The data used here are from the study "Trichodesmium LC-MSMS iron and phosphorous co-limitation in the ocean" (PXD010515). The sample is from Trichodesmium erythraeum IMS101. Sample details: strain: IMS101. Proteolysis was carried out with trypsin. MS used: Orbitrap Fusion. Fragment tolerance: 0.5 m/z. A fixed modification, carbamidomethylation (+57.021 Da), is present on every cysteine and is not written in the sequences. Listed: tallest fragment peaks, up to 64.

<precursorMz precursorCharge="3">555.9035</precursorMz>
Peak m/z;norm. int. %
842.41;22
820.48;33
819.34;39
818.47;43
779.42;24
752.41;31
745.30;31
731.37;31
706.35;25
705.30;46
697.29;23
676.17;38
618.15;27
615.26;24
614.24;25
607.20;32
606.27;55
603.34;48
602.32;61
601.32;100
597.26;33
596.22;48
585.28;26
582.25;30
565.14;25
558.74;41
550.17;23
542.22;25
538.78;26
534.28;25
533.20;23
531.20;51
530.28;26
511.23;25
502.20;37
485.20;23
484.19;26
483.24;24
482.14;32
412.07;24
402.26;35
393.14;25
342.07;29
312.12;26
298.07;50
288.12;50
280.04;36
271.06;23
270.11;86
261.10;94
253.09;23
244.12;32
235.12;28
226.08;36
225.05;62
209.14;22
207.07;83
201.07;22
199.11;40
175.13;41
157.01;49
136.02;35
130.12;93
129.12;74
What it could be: {"EWSFNCHVTEDNK": "99%"}
Modifications: only the fixed ones | Elemental formula: C71H100N20O25S | Error: -0.1 ppm | Share of listed intensity explained: 23% | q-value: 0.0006 | From protein: prolyl oligopeptidase (Tery_3157, Q10ZN9) | Position in protein: 233-245 | Order not fixed by the main ion series: E1-W2, S3-F4, E10-D11, N12-K13
Fragment assignments:
129.12: y1-H2O
253.09: y4++
261.10: y2
288.12: a2
502.20: y8++
531.20: b8++
558.74: y9++
606.27: y5
676.17: y11++
705.30: y6
706.35: y6 iso1
842.41: y7